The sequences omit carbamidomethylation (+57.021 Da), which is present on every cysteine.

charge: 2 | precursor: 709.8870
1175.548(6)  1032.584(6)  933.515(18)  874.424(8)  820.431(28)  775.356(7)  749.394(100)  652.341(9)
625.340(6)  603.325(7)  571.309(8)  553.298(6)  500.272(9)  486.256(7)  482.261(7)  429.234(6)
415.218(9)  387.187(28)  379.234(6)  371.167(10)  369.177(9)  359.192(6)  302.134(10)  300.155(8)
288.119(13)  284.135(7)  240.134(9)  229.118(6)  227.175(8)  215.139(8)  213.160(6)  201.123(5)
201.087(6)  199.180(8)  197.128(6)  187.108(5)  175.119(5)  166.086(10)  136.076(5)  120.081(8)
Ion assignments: 284.135: y2 | 371.167: y3 | 652.341: y6 | 749.394: y7 | 820.431: y8 | 933.515: y9 | 1032.584: y10 | 187.108: b2 | 387.187: b4 | 486.256: b5 | 240.134: b3-18 | 369.177: b4-18 | 359.192: a4 | 201.087: internal AE | 201.123: internal IS | 213.160: internal VL | 229.118: internal EV | 288.119: internal SAE | 300.155: internal AEV | 379.234: internal LAPP | 603.325: internal PPAISH
Proposed sequence: VSAEVLAPPAISHQ (prob. 50%); else VSAEVLAPPALSHQ (prob. 50%)
I/L variants: identical fragment masses.
Measured neutral mass: 1417.759 Da

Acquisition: Material from Legionella pneumophila was analysed. Peptides were generated by digestion with trypsin. MS instrument: Q Exactive | fragmentation: HCD.